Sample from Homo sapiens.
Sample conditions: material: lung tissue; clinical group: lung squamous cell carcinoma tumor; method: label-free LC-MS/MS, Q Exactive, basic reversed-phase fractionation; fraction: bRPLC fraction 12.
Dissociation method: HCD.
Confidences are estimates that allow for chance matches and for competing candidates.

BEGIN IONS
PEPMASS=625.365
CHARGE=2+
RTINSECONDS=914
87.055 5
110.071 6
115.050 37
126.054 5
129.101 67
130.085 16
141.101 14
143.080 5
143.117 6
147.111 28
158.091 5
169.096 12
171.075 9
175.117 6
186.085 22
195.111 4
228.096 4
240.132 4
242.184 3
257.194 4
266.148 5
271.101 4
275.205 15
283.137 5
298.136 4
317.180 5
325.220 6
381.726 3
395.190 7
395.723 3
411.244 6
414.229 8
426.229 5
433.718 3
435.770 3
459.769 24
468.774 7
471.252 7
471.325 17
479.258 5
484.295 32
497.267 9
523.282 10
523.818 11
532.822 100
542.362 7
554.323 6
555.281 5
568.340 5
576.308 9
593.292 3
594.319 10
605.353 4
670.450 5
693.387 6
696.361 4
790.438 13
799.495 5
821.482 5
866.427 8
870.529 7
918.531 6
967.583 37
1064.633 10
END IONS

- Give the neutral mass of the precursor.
  Result 1248.715 Da; calc: (m/z − 1.00728) × 2.

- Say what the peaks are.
  a1 (87.055), b1 (115.050), y1-H2O (129.101), y1-NH3 (130.085), int AP-CO (141.101), y1 (147.111), a2 (158.091), int AP (169.096), b2 (186.085), int PP (195.111), y2-H2O (257.194), int APP (266.148), y2 (275.205), b3 (283.137), int PAE (298.136), int PVK (325.220), int PPAE (395.190), int PAEK (426.229), y8++ (435.770), y4 (471.325), b10-H2O++ (479.258), y9++ (484.295), int PAEKA (497.267), int PPAEK (523.282), y10-H2O++ (523.818), y10++ (532.822), y5 (542.362), y11++ (568.340), int PPAEKA (594.319), y6 (670.450), y7 (799.495), y8 (870.529), y9 (967.583), y10 (1064.633)

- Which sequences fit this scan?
    [Carbamyl]-AAPPAEKAPVKK, probability 99%

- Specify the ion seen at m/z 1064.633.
  The signal at m/z 1064.633 is annotated y10: the last 10 residues (PPAEKAPVKK), charge 1+.

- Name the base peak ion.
  The m/z 532.822 peak is y10++, meaning the last 10 residues (PPAEKAPVKK), charge 2+.